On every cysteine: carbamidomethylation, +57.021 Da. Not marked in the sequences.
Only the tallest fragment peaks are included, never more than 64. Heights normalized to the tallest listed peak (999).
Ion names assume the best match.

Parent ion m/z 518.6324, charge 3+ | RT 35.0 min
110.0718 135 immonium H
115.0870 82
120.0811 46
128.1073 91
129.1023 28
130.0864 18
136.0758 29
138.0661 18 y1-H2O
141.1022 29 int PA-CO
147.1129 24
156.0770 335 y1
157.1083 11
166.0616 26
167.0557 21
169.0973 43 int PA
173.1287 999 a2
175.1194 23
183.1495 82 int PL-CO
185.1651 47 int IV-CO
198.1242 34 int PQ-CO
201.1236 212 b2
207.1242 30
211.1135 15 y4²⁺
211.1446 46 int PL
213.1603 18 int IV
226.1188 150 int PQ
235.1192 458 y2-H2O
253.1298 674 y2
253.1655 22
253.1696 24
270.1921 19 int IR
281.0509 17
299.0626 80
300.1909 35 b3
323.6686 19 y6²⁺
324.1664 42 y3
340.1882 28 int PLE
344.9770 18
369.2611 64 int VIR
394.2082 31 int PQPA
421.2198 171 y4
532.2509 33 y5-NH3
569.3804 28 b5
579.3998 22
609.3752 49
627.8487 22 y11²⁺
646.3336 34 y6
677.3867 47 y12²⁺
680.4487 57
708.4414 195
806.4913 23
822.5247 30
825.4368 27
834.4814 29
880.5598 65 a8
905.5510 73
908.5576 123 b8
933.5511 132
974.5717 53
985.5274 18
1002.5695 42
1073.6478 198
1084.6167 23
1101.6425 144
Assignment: SIVIRPLEPQPAPH [confident]
Elemental formula: C71H116N20O19
Matched intensity: 70%
Bond coverage: 8 of 13
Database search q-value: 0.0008
Protein: 116 kDa U5 small nuclear ribonucleoprotein component (EFTUD2, Q15029)
Protein positions: 915-928
Species: Homo sapiens
Specificity: one end was not made by the enzyme

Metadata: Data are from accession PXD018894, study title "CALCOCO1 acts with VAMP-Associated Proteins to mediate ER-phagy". organism=Homo sapiens. The sample: strain: Flp-In T-REx HEK293; material: cell lysate; genotype: stable expression of EGFP-CALCOCO1; treatment: bait: EGFP-CALCOCO1; extract: GFP immunoprecipitate. Digestion enzyme: trypsin. The instrument was Q Exactive, and the fragmentation method was HCD.